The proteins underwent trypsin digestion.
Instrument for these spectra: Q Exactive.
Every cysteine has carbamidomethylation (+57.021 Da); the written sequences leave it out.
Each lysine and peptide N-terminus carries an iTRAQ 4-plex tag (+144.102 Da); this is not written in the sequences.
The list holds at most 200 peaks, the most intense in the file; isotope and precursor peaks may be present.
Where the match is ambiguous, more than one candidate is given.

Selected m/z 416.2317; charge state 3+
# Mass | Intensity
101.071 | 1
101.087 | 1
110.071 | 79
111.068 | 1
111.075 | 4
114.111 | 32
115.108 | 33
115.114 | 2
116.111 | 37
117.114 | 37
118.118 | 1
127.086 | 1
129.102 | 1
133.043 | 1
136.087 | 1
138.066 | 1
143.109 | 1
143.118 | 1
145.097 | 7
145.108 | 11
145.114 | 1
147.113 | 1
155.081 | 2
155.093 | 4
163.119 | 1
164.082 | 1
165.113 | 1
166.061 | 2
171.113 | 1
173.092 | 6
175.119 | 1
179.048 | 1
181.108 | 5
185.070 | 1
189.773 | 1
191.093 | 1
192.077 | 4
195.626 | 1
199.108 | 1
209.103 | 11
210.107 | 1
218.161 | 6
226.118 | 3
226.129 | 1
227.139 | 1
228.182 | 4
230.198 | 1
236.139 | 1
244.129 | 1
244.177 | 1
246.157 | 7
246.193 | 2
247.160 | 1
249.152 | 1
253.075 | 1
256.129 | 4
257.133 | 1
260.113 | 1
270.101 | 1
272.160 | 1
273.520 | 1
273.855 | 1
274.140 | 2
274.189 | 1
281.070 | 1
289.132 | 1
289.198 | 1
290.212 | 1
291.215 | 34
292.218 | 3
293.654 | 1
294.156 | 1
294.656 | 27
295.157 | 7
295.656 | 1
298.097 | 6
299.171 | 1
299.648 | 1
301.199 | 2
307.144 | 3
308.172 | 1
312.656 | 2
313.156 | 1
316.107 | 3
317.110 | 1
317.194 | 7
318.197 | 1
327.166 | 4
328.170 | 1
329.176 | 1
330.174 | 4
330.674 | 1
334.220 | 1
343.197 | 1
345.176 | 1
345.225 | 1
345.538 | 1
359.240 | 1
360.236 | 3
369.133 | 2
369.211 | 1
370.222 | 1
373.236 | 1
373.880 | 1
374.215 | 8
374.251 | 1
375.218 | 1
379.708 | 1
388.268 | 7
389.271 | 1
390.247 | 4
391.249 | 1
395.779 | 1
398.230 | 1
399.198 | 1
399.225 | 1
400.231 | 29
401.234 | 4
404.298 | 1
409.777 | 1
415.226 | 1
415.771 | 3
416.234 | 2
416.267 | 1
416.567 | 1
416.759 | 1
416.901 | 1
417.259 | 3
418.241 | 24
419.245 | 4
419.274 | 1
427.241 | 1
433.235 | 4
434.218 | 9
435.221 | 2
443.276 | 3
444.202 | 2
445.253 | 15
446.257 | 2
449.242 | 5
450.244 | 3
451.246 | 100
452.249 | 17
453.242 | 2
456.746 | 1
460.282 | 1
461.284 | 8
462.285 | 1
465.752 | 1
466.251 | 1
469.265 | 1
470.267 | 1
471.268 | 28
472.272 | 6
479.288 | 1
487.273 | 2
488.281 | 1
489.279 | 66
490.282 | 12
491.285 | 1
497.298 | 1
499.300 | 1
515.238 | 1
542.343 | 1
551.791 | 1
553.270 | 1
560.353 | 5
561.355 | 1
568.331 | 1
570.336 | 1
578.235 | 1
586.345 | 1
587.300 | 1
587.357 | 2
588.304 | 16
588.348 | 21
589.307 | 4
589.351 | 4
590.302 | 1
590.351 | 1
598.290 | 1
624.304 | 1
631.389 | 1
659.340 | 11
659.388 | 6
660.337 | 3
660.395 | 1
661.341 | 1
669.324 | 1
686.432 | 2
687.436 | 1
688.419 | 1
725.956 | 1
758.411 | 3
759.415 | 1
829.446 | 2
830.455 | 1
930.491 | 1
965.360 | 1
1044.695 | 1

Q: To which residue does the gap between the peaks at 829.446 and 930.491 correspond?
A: The peaks are 101.045 apart, matching threonine (T) with residue mass 101.048.

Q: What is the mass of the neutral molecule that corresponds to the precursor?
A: 1245.673 Da, obtained as 3 × (m/z − 1.00728).

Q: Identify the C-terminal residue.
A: It is lysine (K).

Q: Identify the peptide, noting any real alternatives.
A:
1. TATAVAHCK	secure, 99%

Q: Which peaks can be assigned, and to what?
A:
- immonium H, 110.07
- immonium H M+1, 111.08
- tag reporter, 114.11
- tag reporter, 115.11
- tag reporter, 115.11
- tag reporter, 116.11
- tag reporter, 117.11
- tag reporter M+1, 118.12
- immonium C(cam), 133.04
- internal AV-CO, 143.12
- internal AT-CO, 145.10
- cleaved tag, 145.11
- internal AT-H2O, 155.08
- internal AV, 171.11
- internal AT, 173.09
- internal AH-CO, 181.11
- internal AH, 209.10
- internal AH M+1, 210.11
- a1, 218.16
- internal ATA-H2O, 226.12
- y2 2+, 226.13
- internal ATA, 244.13
- b1, 246.16
- b1 M+1, 247.16
- internal HC-CO, 270.10
- internal TAV, 272.16
- y1-NH3, 274.19
- a2, 289.20
- y1, 291.22
- y1 M+1, 292.22
- y3 2+, 294.66
- y3 2+ M+1, 295.16
- y3 2+ M+2, 295.66
- internal HC, 298.10
- internal VAH, 308.17
- b2, 317.19
- b2 M+1, 318.20
- y4 2+, 330.17
- y4 2+ M+1, 330.67
- internal ATAV, 343.20
- internal AHC, 369.13
- y5 2+, 379.71
- a3, 390.25
- a3 M+1, 391.25
- b3-H2O, 400.23
- b3-H2O M+1, 401.23
- prec 3+, 416.23
- prec 3+ M+1, 416.57
- prec 3+ M+2, 416.90
- b3, 418.24
- b3 M+1, 419.25
- y2-H2O, 433.24
- y2-NH3, 434.22
- y2-NH3 M+1, 435.22
- y2, 451.25
- y2 M+1, 452.25
- y7-H2O 2+, 456.75
- a4, 461.28
- a4 M+1, 462.29
- y7 2+, 465.75
- y7 2+ M+1, 466.25
- b4-H2O, 471.27
- b4-H2O M+1, 472.27
- b4, 489.28
- b4 M+1, 490.28
- b4 M+2, 491.29
- a5, 560.35
- a5 M+1, 561.36
- b5-H2O, 570.34
- y3, 588.30
- b5, 588.35
- y3 M+1, 589.31
- b5 M+1, 589.35
- b5 M+2, 590.35
- a6, 631.39
- y4, 659.34
- b6, 659.39
- b6 M+1, 660.40
- y5, 758.41
- y5 M+1, 759.42
- y6, 829.45
- y6 M+1, 830.46
- y7, 930.49

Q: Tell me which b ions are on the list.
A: b1, b2, b3, b4, b5 and b6.

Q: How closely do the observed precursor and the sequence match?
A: Theoretical m/z = 416.2321, thus error = -0.8 ppm.

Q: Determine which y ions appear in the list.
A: y1, y2, y3, y4, y5, y6 and y7.